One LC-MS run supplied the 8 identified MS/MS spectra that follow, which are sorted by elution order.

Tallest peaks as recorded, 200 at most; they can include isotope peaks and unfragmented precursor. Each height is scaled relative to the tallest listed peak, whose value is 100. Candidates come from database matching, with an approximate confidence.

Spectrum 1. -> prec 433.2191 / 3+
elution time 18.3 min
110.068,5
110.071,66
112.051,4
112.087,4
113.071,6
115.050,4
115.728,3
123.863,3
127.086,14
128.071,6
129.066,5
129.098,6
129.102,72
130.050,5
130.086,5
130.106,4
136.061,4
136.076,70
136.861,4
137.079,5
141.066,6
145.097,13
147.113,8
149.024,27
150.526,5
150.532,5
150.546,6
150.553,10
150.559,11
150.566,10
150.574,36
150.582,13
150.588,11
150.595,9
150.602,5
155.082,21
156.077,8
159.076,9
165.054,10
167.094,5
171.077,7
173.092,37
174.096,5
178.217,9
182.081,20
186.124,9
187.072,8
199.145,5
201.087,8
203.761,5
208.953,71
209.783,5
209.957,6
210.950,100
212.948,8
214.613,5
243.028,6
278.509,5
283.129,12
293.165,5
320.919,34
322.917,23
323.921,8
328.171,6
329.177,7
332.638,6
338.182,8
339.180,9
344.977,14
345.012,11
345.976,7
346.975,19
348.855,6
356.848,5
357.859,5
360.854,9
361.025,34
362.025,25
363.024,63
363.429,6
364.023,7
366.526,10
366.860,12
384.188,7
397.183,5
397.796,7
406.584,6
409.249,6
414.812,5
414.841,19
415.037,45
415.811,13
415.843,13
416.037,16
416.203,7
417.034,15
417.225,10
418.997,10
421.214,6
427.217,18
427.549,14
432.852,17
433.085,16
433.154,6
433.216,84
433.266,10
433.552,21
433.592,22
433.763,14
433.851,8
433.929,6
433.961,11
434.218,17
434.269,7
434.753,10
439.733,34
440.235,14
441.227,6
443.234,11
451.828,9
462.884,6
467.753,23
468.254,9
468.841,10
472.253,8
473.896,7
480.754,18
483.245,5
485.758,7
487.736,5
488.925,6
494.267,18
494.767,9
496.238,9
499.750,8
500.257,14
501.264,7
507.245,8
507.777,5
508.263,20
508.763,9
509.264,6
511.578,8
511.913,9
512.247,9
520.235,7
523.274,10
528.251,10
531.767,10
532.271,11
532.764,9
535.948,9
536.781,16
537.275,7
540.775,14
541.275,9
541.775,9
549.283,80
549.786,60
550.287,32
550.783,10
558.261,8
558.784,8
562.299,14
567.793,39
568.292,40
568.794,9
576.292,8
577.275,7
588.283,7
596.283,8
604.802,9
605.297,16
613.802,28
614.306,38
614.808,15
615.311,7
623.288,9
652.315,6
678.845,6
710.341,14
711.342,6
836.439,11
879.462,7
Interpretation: AEHREVRHTY
Certainty: 0.99
Other possibilities: n/a
Modifications: none
Molecular formula: C55H84N20O17
Source protein: Mitoguardin 1 (MIGA1, Q8NAN2)
Peak identities:
110.071	immonium H
112.087	immonium R-NH3
136.076	immonium Y
137.079	immonium Y M+1
173.092	a2
174.096	a2 M+1
182.081	y1
201.087	b2
283.129	y2
329.177	y5-H2O^2
338.182	y5^2
366.526	y8^3
366.860	y8^3 M+1
427.217	parent-H2O^3
427.549	parent-H2O^3 M+1
433.216	parent^3
433.552	parent^3 M+1
439.733	b7^2
440.235	b7^2 M+1
480.754	y7^2
499.750	b8-NH3^2
508.263	b8^2
508.763	b8^2 M+1
509.264	b8^2 M+2
540.775	y8-NH3^2
541.275	y8-NH3^2 M+1
541.775	y8-NH3^2 M+2
549.283	y8^2
549.786	y8^2 M+1
550.287	y8^2 M+2
558.784	b9^2
576.292	y4
604.802	y9-H2O^2
605.297	y9-NH3^2
613.802	y9^2
614.306	y9^2 M+1
614.808	y9^2 M+2
615.311	y9^2 M+3
623.288	b5

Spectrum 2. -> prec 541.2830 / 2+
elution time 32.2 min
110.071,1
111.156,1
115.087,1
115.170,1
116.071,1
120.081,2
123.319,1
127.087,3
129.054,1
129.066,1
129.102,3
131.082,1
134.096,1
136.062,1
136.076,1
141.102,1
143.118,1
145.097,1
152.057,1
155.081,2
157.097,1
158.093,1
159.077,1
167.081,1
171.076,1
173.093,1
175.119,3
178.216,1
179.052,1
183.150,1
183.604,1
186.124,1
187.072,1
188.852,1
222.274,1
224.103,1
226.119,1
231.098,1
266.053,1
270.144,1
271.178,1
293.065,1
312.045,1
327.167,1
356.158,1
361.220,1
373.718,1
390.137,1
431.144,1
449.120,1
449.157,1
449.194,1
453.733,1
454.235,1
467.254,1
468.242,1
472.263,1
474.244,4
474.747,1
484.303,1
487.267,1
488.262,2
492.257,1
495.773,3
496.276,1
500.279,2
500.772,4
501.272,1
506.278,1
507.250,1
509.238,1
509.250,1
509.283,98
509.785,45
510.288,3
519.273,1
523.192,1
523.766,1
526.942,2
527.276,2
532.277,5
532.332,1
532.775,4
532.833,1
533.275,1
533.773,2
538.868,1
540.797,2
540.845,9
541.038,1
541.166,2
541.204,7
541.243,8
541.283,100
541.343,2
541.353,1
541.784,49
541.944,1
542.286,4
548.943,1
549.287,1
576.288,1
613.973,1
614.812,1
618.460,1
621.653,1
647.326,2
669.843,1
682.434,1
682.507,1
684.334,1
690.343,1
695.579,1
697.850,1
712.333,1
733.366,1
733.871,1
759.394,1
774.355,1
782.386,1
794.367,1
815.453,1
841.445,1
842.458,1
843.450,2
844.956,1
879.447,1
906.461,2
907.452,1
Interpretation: GTFNRAM(+15.99)LR
Certainty: 0.90
Other possibilities: n/a
Modifications: oxidation on M7
Molecular formula: C45H76N16O13S
Source protein: Cytoplasmic dynein 1 heavy chain 1 (DYNC1H1, Q14204)
Peak identities:
120.081	immonium F
131.082	a2
158.093	y1-NH3
159.077	b2
175.119	y1
271.178	y2-NH3
453.733	y7-NH3^2
454.235	b8^2
488.262	y4-H2O
506.278	y4
509.283	parent-CH4SO^2
509.785	parent-CH4SO^2 M+1
510.288	parent-CH4SO^2 M+2
532.277	parent-H2O^2
532.775	parent-H2O^2 M+1
533.275	parent-H2O^2 M+2
541.283	parent^2
541.784	parent^2 M+1
542.286	parent^2 M+2
576.288	b5
647.326	b6
759.394	y6-NH3
794.367	b7
843.450	b8-CH4SO
879.447	a8
906.461	y7-NH3
907.452	b8

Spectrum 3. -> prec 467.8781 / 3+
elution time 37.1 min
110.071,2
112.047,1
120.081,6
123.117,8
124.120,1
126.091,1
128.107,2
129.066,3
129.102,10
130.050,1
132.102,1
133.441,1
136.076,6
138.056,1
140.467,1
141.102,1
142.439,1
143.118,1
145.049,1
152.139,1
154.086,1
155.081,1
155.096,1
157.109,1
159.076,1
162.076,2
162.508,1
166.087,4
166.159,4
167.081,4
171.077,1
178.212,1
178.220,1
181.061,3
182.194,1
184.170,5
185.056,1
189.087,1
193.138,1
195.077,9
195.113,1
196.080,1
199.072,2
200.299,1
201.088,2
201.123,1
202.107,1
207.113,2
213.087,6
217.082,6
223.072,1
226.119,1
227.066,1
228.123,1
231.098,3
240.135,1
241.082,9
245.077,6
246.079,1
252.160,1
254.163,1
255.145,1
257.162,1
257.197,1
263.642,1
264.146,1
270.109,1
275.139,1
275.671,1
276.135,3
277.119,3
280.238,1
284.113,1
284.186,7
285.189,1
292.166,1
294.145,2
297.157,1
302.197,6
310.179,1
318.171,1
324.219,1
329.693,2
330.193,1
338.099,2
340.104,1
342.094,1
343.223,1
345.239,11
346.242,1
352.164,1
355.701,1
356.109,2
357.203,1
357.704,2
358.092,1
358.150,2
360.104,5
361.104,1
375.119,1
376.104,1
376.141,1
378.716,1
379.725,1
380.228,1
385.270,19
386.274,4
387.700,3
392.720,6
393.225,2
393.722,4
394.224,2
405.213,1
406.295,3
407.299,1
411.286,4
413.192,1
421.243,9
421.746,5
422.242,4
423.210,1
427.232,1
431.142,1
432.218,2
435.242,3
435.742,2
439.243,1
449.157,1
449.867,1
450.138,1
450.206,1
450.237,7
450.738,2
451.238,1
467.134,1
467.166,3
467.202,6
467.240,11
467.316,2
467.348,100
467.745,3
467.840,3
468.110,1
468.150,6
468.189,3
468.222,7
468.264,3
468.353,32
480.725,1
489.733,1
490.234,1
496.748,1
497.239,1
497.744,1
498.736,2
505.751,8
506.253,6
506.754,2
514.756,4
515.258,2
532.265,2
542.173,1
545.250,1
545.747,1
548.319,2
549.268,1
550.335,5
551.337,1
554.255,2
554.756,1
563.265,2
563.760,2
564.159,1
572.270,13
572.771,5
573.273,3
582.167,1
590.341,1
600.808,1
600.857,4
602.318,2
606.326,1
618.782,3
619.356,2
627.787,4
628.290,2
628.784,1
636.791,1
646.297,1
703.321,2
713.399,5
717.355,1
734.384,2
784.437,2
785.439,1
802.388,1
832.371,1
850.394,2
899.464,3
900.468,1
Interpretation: EEDEDAYKKQF
Certainty: 0.99
Other possibilities: n/a
Modifications: none
Molecular formula: C61H88N14O24
Source protein: Large ribosomal subunit protein uL18 (RPL5, P46777)
Peak identities:
120.081	immonium F
136.076	immonium Y
166.087	y1
231.098	a2
241.082	b2-H2O
275.671	y4^2
276.135	y2-H2O
277.119	y2-NH3
294.145	y2
342.094	int DED-H2O
356.109	b3-H2O
357.203	y5^2
360.104	int DED
361.104	int DED M+1
392.720	y6^2
393.225	y6^2 M+1
405.213	y3-NH3
431.142	int DEDA
450.237	y7^2
450.738	y7^2 M+1
451.238	y7^2 M+2
505.751	y8-H2O^2
506.253	y8-H2O^2 M+1
506.754	y8-H2O^2 M+2
514.756	y8^2
515.258	y8^2 M+1
548.319	int YKKQ
550.335	y4
551.337	y4 M+1
563.265	y9-H2O^2
563.760	y9-NH3^2
572.270	y9^2
572.771	y9^2 M+1
573.273	y9^2 M+2
627.787	y10-H2O^2
628.290	y10-H2O^2 M+1
636.791	y10^2
713.399	y5
784.437	y6
785.439	y6 M+1
899.464	y7
900.468	y7 M+1

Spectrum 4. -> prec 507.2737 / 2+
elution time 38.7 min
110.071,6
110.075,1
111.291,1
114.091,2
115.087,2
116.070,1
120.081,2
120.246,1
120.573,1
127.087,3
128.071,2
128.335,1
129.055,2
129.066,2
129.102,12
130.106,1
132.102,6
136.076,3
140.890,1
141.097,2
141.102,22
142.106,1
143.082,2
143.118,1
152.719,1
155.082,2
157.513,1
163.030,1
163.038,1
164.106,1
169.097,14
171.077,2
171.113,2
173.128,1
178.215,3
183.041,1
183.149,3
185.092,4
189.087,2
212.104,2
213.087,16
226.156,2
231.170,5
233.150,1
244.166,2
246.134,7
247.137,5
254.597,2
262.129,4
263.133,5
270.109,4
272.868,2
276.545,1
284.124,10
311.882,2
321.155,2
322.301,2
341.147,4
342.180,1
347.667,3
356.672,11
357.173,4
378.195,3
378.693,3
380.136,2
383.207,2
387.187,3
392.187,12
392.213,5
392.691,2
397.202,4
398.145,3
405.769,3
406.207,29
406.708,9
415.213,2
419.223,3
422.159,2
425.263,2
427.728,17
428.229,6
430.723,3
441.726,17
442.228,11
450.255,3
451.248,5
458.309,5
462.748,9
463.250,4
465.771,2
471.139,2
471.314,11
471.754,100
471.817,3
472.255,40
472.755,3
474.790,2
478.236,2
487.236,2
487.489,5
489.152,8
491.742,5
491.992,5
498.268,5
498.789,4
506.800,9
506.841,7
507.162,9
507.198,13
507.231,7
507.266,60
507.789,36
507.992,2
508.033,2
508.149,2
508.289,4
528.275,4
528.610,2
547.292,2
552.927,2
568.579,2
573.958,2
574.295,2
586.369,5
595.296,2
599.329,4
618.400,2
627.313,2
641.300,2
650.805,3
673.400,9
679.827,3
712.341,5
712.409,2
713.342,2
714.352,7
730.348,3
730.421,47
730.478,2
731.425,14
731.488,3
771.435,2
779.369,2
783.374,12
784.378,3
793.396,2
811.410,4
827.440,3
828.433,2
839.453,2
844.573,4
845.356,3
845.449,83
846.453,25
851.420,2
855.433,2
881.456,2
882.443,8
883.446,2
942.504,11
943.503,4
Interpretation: APDGSQRAVL
Certainty: 0.99
Other possibilities: n/a
Modifications: none
Molecular formula: C42H72N14O15
Source protein: DNA-directed RNA polymerase I subunit RPA49 (POLR1E, Q9GZS1)
Peak identities:
114.091	y1-H2O
132.102	y1
141.102	a2
142.106	a2 M+1
143.118	int AV-CO
169.097	b2
171.113	int AV
185.092	int PD-CO
213.087	int PD
231.170	y2
270.109	int PDG
284.124	b3
341.147	b4
347.667	b7-H2O^2
356.672	b7^2
357.173	b7^2 M+1
392.187	b8^2
392.691	b8^2 M+1
441.726	b9^2
442.228	b9^2 M+1
458.309	y4
462.748	y9-H2O^2
463.250	y9-H2O^2 M+1
471.754	y9^2
472.255	y9^2 M+1
472.755	y9^2 M+2
498.268	parent-H2O^2
586.369	y5
641.300	int PDGSQR
673.400	y6
712.341	b7
712.409	y7-H2O
713.342	b7 M+1
730.421	y7
731.425	y7 M+1
783.374	b8
784.378	b8 M+1
827.440	y8-H2O
845.449	y8
846.453	y8 M+1
882.443	b9
883.446	b9 M+1
942.504	y9
943.503	y9 M+1

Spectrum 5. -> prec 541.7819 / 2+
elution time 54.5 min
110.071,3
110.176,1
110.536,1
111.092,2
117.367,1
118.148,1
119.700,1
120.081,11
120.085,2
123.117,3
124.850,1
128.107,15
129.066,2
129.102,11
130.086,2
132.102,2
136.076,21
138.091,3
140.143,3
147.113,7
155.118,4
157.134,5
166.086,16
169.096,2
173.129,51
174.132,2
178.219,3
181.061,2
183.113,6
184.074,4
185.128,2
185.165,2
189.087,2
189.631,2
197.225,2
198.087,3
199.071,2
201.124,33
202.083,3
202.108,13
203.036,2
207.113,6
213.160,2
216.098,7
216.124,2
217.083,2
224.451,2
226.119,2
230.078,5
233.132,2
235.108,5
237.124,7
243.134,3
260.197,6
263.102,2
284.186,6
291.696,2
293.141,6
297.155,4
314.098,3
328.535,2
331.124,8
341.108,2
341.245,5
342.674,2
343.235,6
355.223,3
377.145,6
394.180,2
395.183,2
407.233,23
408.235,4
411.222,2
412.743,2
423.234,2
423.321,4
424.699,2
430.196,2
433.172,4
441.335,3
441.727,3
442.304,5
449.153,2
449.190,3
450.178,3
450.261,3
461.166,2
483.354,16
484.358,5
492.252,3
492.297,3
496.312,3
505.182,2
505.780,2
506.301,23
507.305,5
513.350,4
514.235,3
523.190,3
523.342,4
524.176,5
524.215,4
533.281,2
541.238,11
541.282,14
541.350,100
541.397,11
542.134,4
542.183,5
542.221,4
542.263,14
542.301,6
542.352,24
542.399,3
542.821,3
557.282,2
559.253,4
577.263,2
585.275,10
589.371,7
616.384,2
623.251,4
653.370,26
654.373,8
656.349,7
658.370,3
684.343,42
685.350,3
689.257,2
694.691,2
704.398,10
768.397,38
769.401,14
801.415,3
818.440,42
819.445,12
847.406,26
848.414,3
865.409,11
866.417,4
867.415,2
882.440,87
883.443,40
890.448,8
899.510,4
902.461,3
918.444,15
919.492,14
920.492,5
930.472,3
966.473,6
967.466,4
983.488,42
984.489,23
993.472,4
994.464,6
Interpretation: VTNDFVM(+15.99)LK
Certainty: 0.99
Other possibilities: n/a
Modifications: oxidation on M7
Molecular formula: C48H79N11O15S
Source protein: Large ribosomal subunit protein uL3 (RPL3, P39023)
Peak identities:
120.081	immonium F
129.102	y1-H2O
130.086	y1-NH3
147.113	y1
173.129	a2
174.132	a2 M+1
183.113	b2-H2O
198.087	int TN-H2O
201.124	b2
202.083	int ND-CO
216.098	int TN
230.078	int ND
235.108	int DF-CO
260.197	y2
263.102	int DF
297.155	b3-H2O
331.124	int TND
343.235	y3-CH4SO
377.145	int NDF
394.180	int FVM(+15.99)
407.233	y3
408.235	y3 M+1
430.196	b4
441.727	y7^2
442.304	y4-CH4SO
492.252	y8^2
506.301	y4
507.305	y4 M+1
559.253	b5-H2O
577.263	b5
589.371	y5-CH4SO
653.370	y5
654.373	y5 M+1
704.398	y6-CH4SO
768.397	y6
769.401	y6 M+1
818.440	y7-CH4SO
819.445	y7-CH4SO M+1
865.409	y7-NH3
866.417	y7-NH3 M+1
867.415	y7-NH3 M+2
882.440	y7
883.443	y7 M+1
918.444	b8-H2O
919.492	y8-CH4SO
920.492	y8-CH4SO M+1
983.488	y8
984.489	y8 M+1
Another precursor seems to contribute: RENNAVYAF (2+), giving y1 166.086, y2 237.124, b4 514.235, b5 585.275, b6 684.343, b7 847.406

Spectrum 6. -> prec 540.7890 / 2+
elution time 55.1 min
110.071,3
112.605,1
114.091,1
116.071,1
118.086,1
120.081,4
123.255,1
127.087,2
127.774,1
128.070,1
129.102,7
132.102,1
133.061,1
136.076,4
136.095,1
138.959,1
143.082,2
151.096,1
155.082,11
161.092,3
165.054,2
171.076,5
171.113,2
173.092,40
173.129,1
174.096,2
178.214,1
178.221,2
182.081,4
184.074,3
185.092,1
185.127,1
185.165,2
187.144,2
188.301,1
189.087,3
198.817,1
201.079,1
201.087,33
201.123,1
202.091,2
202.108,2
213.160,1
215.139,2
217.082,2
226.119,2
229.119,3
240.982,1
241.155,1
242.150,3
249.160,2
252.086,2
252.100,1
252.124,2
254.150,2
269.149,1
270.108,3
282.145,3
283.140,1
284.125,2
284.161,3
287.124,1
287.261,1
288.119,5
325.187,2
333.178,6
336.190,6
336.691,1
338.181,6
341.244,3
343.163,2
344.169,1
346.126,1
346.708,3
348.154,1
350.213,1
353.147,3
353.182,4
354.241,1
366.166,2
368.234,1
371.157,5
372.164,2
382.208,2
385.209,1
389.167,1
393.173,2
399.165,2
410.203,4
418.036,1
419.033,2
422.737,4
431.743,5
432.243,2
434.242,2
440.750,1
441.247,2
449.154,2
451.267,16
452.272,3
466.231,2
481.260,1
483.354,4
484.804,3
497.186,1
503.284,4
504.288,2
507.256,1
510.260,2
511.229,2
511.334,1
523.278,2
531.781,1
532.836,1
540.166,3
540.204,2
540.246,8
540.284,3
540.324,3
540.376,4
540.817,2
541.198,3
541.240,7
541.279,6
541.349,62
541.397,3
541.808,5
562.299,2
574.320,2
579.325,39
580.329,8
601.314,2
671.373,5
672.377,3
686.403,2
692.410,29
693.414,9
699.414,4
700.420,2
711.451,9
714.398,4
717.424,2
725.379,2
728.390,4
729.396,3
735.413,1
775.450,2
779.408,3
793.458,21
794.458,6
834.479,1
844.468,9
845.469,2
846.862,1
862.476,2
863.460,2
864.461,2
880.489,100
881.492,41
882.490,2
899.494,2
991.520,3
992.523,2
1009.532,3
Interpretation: AESTLQLRY
Certainty: 0.99
Other possibilities: n/a
Modifications: none
Molecular formula: C47H77N13O16
Source protein: Leptin receptor (LEPR, P48357)
Peak identities:
136.076	immonium Y
161.092	int ST-CO
171.076	int ST-H2O
173.092	a2
174.096	a2 M+1
182.081	y1
187.144	int TL-CO
189.087	int ST
201.087	b2
202.091	b2 M+1
215.139	int TL
217.082	int ES
242.150	int LQ
270.108	b3-H2O
288.119	b3
338.181	y2
346.708	y5^2
371.157	b4-H2O
389.167	b4
431.743	y7-H2O^2
432.243	y7-H2O^2 M+1
434.242	y3-NH3
440.750	y7^2
441.247	b8-H2O^2
451.267	y3
452.272	y3 M+1
511.334	int LQLR
531.781	parent-H2O^2
562.299	y4-NH3
579.325	y4
580.329	y4 M+1
692.410	y5
693.414	y5 M+1
725.379	b7-H2O
775.450	y6-H2O
793.458	y6
794.458	y6 M+1
862.476	y7-H2O
863.460	y7-NH3
864.461	y7-NH3 M+1
880.489	y7
881.492	y7 M+1
882.490	y7 M+2
899.494	b8
991.520	y8-H2O
992.523	y8-H2O M+1
1009.532	y8

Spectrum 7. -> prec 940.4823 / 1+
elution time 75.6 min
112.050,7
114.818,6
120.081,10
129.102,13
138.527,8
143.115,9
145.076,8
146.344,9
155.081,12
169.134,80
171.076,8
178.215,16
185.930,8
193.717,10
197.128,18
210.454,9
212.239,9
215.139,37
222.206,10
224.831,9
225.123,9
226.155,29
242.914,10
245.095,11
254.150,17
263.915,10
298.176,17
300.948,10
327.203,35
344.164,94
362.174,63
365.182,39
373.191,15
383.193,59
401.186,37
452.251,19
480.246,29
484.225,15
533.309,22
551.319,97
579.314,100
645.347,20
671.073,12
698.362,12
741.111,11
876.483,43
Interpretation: (-17.03)-QLTGPVM(+15.99)PV
Certainty: 0.99
Other possibilities: n/a
Modifications: cyclisation to pyroglutamate on the N-terminus and oxidation on M7
Molecular formula: C42H69N9O13S
Source protein: Large ribosomal subunit protein eL13 (RPL13, P26373)
Peak identities:
197.128	a2
215.139	y2
225.123	b2
254.150	int GPV
298.176	a3
344.164	y3-H2O
362.174	y3
365.182	b4-H2O
383.193	b4
401.186	int GPVM(+15.99)
452.251	a5
480.246	b5
551.319	a6
579.314	b6
876.483	parent-CH4SO

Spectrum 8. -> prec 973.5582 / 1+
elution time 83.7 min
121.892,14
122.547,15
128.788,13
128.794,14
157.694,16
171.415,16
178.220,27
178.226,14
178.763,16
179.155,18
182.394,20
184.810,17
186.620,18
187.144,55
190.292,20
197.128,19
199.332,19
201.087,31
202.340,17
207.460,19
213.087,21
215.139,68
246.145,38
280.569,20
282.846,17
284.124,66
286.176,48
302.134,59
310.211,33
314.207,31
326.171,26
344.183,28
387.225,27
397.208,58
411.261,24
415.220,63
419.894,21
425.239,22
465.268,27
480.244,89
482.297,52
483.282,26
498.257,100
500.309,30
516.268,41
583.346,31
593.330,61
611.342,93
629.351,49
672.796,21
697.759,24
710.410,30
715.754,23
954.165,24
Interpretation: TLAETLVNL
Certainty: 0.99
Other possibilities: n/a
Modifications: none
Molecular formula: C43H76N10O15
Source protein: Serine/threonine-protein phosphatase 6 regulatory ankyrin repeat subunit C (ANKRD52, Q8NB46)
Peak identities:
187.144	a2
215.139	b2
246.145	y2
284.124	int AET-H2O
286.176	b3
302.134	int AET
314.207	int TLV
326.171	int ETL-H2O
344.183	int ETL
387.225	a4
397.208	b4-H2O
415.220	b4
498.257	b5-H2O
516.268	b5
611.342	b6-H2O
629.351	b6
710.410	b7-H2O

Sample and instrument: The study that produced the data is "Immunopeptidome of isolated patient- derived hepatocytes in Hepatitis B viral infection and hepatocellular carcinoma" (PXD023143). Organism(s): Homo sapiens. The spectra come from peptides that were not subjected to protease digestion. MS instrument: Orbitrap Fusion Lumos | fragmentation: HCD.